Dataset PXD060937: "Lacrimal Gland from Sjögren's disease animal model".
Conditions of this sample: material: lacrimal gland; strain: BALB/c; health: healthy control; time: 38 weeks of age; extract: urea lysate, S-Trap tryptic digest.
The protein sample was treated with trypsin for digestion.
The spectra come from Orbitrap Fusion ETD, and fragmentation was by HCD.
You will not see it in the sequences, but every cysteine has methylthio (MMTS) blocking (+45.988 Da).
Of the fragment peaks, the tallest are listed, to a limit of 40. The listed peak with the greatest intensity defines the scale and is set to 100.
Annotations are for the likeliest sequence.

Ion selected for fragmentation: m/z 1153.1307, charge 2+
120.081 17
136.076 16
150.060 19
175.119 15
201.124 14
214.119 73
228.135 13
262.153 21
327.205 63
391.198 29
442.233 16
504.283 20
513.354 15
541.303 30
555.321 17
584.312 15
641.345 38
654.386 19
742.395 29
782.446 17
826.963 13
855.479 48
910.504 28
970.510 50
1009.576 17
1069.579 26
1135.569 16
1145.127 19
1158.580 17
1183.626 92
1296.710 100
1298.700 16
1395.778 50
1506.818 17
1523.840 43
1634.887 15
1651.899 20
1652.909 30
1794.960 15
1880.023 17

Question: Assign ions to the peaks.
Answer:
175.12  y1 +R
262.15  y2 +S
391.20  y3 +E
504.28  y4 +I
641.35  y5 +H
742.40  y6 +T
855.48  y7 +L
970.51  y8 +D
1069.58  y9 +V
1183.63  y10 +N
1296.71  y11 +I
1395.78  y12 +V
1523.84  y13 +Q
1651.90  y14 +Q
1880.02  y16 +DL
214.12  b2 +VN
327.21  b3 +I
541.30  b5 +VD
654.39  b6 +L
782.45  b7 +Q
910.50  b8 +Q
1009.58  b9 +V
1506.82  y13-NH3
1634.89  y14-NH3
228.14  NI internal
442.23  NIVD internal
1652.91  y14 M+1

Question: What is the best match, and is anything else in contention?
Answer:
1. VNIVDLQQVINVDLTHIESR, probability 99%

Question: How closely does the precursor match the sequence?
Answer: The error is +1.3 ppm, given a calculated m/z of 1153.1292.

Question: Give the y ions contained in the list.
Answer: y1, y2, y3, y4, y5, y6, y7, y8, y9, y10, y11, y12, y13, y14 and y16.

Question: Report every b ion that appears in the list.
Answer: b2, b3, b5, b6, b7, b8 and b9.